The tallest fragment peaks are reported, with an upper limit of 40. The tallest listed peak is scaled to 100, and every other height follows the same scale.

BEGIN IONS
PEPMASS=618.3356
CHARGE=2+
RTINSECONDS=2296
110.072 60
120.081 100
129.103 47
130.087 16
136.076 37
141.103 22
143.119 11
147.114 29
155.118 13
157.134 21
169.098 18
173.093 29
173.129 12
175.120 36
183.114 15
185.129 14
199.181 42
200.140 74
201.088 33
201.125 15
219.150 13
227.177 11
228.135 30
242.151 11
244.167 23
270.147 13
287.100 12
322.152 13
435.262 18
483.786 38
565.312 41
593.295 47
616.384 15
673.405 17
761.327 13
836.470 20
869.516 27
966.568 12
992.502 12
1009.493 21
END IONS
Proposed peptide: none found
Observed mass: 1234.657 Da

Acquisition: The digest was prepared with trypsin. Fragmentation used: HCD.